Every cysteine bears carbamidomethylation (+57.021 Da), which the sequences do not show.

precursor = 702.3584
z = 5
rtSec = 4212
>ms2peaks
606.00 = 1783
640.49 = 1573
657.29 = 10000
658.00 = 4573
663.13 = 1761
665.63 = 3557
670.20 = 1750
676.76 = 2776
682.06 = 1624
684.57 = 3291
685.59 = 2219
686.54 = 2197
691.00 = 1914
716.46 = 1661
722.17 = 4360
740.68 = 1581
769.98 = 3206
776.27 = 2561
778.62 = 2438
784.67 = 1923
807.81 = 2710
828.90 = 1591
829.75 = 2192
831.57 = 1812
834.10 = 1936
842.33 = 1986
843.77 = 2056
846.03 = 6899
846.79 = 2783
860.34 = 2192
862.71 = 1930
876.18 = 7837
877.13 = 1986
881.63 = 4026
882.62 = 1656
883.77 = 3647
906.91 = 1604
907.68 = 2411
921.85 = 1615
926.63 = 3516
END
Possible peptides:
#1 KDMQDELLDLHDNVGKTIIFITHDLDEALR [0.98]
Calculated mass: 3506.7715 Da; Error: -4.5 ppm; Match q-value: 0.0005; Source protein: Glycine betaine transport ATP-binding protein OpuAA (opuAA, P46920); Order not fixed by the main ion series: K1-L7, D9-L10, H11-V14, T17-H23, L25-R30
Peak identities: 846.03 = y22+++ | 883.77 = y23+++ | 926.63 = b16++ | 769.98 = y20+++ | 860.34 = b7+ | 842.33 = b7-H2O+ | 834.10 = b14++ | 862.71 = b15++ | 831.57 = y7+ | 716.46 = y6+

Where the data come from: In terms of species, the sample is from Bacillus subtilis subsp. subtilis str. 168. Conditions of this sample: strain: 168 trp+; material: cells (intracellular proteins); extract: Arg-C digest; method: LTQ Orbitrap Elite, CID. Fragmentation was done with CID. Expect fragment mass errors of up to 0.5 m/z.